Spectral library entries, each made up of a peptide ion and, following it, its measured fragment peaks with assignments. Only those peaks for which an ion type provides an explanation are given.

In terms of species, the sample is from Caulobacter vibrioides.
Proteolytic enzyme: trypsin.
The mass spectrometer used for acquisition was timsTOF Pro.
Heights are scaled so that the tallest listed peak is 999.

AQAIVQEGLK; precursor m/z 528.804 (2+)
- 271.138=63 b_3
- 313.184=29 QAI internal
- 317.220=22 y_3
- 385.222=15 y_7-17^2+
- 446.264=23 y_4
- 493.281=23 y_9^2+
- 557.286=49 y_5-17
- 574.317=151 y_5
- 673.386=302 y_6
- 786.471=210 y_7
- 857.505=999 y_8
- 967.552=47 y_9-18
- 968.544=127 y_9-17
Reliability: very high

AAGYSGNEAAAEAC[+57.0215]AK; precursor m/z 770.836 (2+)
- 335.171=27 a_4
- 363.164=49 b_4
- 378.180=44 y_3
- 432.186=21 b_5-18
- 449.220=41 y_4
- 507.223=45 b_6
- 578.256=121 y_5
- 604.229=51 b_7-17
- 621.259=24 b_7
- 649.299=192 y_6
- 690.794=51 y_14-18^2+
- 720.329=254 y_7
- 733.275=69 b_8-17
- 735.324=33 y_15^2+
- 750.311=33 b_8
- 761.819=28 parent-18^2+
- 791.374=191 y_8
- 821.355=25 b_9
- 875.366=28 b_10-17
- 892.368=19 b_10
- 902.398=22 y_9-18
- 920.405=170 y_9
- 1034.476=44 y_10
- 1091.468=179 y_11
- 1163.518=27 b_13
- 1178.502=270 y_12
- 1341.566=120 y_13
- 1398.587=264 y_14
- 1540.655=999 parent
Reliability: very high

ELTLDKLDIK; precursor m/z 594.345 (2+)
- 260.196=161 y_2
- 326.172=119 b_3-18
- 375.222=99 y_3
- 464.276=99 y_8-18^2+
- 470.301=100 y_4-18
- 572.296=77 b_5
- 585.345=783 parent-18^2+
- 616.396=328 y_5
- 700.390=74 b_6
- 731.426=551 y_6
- 844.504=264 y_7
- 910.482=735 b_8-18
- 927.541=94 y_8-18
- 928.501=691 b_8
- 945.562=999 y_8
- 1023.588=130 b_9-18
Reliability: very high

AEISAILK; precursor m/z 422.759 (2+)
- 242.184=12 y_2-18
- 260.193=64 y_2
- 314.166=16 b_3
- 373.287=72 y_3
- 383.189=82 b_4-18
- 385.240=70 ISAI internal
- 401.204=80 b_4
- 444.315=135 y_4
- 513.344=26 y_5-18
- 531.350=866 y_5
- 644.430=999 y_6
- 755.468=78 y_7-18
- 773.471=233 y_7
Reliability: very high

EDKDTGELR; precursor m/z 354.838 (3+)
- 271.177=99 y_2-17
- 288.202=781 y_2
- 337.155=128 y_6-17^2+
- 359.157=80 DKD internal
- 399.235=568 y_3-18
- 417.246=999 y_3
- 456.252=237 y_4-18
- 458.234=75 y_8-18^2+
- 470.183=951 b_4-18
- 474.262=969 y_4
- 488.198=89 b_4
- 557.302=71 y_5-18
- 575.309=569 y_5
- 628.255=188 b_6-18
- 672.320=162 y_6-18
- 690.339=792 y_6
Reliability: very high